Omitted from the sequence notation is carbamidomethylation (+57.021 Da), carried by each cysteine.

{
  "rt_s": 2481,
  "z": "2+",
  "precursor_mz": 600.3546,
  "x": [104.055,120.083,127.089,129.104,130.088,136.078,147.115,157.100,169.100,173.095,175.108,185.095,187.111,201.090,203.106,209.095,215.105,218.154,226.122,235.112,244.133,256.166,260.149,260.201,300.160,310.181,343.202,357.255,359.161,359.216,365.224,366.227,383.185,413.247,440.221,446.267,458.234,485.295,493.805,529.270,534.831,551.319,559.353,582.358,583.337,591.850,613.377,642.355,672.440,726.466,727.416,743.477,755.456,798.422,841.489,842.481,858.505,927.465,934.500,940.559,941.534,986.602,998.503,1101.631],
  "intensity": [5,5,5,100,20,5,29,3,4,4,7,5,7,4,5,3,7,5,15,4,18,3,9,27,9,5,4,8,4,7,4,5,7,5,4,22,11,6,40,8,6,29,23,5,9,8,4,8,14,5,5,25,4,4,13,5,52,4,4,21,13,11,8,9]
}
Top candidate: MKVDLANAPIK (0.99)
Modified residues: none
Calculated mass: 1198.6744 Da
Bond coverage: 8 of 10
Precursor neutral mass: 1198.695 Da
Order not fixed by the main ion series: A6-A8
Matched peaks: {"104.055": "M immonium", "129.104": "y1-H2O", "130.088": "y1-NH3", "147.115": "y1", "260.149": "b2", "260.201": "y2", "357.255": "y3", "359.216": "b3", "534.831": "y10^2+", "613.377": "y6", "726.466": "y7", "841.489": "y8", "940.559": "y9"}
Further peaks fit a co-eluting peptide: VDKDAIIGEIK (2+), giving b2 215.105, b3 343.202, y4 446.267, b4 458.234, b5 529.270, y5 559.353, b6 642.355, y6 672.440, y7 743.477, y8 858.505, y9 986.602, y10 1101.631

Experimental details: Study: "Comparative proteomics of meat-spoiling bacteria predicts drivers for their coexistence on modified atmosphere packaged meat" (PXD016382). Experimental condition: material: bacterial cells; medium: meat simulation medium; time: exponential growth phase. Protease used: trypsin. The peptide ions were fragmented by HCD; the mass spectrometer was Q Exactive HF-X.